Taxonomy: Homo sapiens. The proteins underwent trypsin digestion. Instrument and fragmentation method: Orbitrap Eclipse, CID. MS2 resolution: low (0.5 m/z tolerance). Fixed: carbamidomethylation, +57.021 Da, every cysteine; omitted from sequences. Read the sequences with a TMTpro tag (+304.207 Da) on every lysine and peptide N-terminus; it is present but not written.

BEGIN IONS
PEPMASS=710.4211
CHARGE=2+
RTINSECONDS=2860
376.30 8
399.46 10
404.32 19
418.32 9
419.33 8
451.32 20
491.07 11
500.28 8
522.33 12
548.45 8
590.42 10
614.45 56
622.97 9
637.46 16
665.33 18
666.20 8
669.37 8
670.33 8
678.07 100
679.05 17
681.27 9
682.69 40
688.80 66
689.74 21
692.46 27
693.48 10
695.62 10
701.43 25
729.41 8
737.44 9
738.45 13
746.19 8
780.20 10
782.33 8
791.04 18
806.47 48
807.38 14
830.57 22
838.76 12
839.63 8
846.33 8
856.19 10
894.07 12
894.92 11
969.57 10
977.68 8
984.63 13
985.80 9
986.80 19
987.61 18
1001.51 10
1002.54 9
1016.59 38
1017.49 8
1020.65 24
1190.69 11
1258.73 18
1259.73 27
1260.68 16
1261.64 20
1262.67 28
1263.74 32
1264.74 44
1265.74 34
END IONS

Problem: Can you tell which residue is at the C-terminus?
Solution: K (lysine).

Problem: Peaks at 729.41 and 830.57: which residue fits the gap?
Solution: Gap 101.16: threonine (T), residue mass 101.05.

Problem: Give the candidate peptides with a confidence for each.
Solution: VSVTDYK
Probability: 99%

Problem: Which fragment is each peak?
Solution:
a1: 376.30
b1: 404.32
y1: 451.32
b3: 590.42
y2: 614.45
prec-H2O^2: 701.43
y3: 729.41
b5: 806.47
b5 isotope: 807.38
y4: 830.57
b6: 969.57
y6: 1016.59
y6 isotope: 1017.49